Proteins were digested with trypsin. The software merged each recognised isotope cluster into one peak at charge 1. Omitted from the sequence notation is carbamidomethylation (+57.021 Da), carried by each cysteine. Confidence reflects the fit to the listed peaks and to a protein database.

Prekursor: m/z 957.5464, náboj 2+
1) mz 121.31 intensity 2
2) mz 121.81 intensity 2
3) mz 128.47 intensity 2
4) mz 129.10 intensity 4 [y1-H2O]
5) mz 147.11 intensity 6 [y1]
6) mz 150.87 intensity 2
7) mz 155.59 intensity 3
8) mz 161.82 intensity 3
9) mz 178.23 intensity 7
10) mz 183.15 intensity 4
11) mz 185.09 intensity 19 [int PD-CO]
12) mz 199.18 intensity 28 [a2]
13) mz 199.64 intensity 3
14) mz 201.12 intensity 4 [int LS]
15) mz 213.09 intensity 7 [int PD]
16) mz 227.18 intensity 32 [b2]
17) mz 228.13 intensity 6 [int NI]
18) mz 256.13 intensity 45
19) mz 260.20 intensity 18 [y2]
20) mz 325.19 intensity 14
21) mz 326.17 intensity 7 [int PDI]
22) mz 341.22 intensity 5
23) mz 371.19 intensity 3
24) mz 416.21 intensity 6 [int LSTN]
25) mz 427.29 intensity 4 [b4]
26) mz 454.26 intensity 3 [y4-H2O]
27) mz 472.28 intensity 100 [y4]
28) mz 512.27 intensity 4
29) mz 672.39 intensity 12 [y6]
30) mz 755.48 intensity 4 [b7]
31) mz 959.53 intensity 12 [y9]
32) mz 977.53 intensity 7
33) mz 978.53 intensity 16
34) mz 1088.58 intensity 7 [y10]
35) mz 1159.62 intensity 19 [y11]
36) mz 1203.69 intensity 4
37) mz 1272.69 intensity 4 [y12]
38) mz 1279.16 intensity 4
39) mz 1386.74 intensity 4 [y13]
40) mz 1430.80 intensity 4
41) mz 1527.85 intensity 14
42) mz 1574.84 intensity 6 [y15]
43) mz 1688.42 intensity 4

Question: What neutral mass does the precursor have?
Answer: First m/z − 1.00728, then × 2: 1913.078 Da.

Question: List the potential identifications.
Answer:
- IILSTNIAESSITVPDIK: 99%

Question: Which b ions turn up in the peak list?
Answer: b2, b4 and b7.